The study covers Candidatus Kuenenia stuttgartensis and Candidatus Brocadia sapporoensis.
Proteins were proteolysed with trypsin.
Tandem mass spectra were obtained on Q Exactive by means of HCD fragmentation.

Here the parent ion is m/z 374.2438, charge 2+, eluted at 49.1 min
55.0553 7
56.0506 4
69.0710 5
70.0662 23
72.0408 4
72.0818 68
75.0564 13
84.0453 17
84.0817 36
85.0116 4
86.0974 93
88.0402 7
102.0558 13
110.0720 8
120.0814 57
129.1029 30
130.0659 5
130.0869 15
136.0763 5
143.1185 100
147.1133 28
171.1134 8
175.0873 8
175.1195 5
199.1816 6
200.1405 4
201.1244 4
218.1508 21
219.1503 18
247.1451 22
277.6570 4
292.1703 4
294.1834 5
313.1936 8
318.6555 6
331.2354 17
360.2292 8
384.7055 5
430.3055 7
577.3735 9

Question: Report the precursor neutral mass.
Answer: 746.473 Da [(m/z − 1.00728) × 2].

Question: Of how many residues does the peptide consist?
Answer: Residues: 7.

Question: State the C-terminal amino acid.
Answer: Lysine, symbol K.

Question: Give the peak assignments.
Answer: a2 143.1185 | imm(L/I) 86.0974 | imm(V) 72.0818 | imm(F) 120.0814 | imm(K-NH3) 84.0817 | y1-H2O 129.1029 | y1 147.1133 | int(FV) 247.1451 | y2 218.1508 | int(FV-CO) 219.1503 | y3 331.2354 | y1-NH3 130.0869 | y5 577.3735 | int(IFV) 360.2292 | b2 171.1134 | y4 430.3055 | y2-NH3 201.1244 | y2-H2O 200.1405

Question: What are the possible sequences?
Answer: GIFVLAK
Estimated probability: 0.95
Other contenders: -